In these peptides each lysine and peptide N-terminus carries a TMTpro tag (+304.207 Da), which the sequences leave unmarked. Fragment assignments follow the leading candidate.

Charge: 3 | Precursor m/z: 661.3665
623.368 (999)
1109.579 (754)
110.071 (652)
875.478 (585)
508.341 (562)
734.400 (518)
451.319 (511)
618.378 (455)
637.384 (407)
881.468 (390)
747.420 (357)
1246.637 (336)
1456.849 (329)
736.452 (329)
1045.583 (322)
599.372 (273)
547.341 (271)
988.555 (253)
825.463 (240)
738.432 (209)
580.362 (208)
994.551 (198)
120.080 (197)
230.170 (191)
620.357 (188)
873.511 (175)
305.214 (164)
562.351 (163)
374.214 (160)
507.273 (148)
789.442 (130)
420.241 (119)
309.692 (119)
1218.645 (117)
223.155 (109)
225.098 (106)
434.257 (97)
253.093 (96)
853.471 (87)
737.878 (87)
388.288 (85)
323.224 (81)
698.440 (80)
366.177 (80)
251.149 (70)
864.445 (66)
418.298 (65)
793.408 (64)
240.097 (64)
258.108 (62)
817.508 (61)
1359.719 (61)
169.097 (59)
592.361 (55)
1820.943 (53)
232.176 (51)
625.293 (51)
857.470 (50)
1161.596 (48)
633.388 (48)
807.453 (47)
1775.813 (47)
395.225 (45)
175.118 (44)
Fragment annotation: y1+ (451.319); y2+ (508.341); y3+ (623.368); y4+ (736.452); y5+ (873.511); b1+ (420.241); b2+ (507.273); b3+ (620.357); b4+ (734.400); b5+ (881.468); b6+ (994.551); b7+ (1109.579); b8+ (1246.637); b9+ (1359.719); b10++ (737.878); b5-NH3+ (864.445); a3+ (592.361); a5+ (853.471); a8+ (1218.645); int. HI-CO (223.155); int. DH-CO (225.098); int. HI (251.149); int. DH (253.093); int. LDH (366.177); imm H (110.071); imm F (120.080); tag ion (305.214)
Proposed peptide: DSINFLDHIN[Deamidated]GK
Probability correct: 0.99
Modified residues: deamidation on N10; Molecular formula: C76[13C]14H142N18[15N]4O27; Intensity explained: 55%; Bond coverage: 11 of 11; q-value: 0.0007; Protein: Zinc finger matrin-type protein 2 (Zmat2, Q9CPW7); Location: 91-102; Measured neutral mass: 1981.078 Da

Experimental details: The sample analysed here came from Mus musculus. Conditions of this sample: strain: C57BL/6J; genotype: wild type; mixed in run: ages 6, 15, 24 and 30 months. Enzymatic digestion was performed using trypsin. MS used: Orbitrap Fusion Lumos.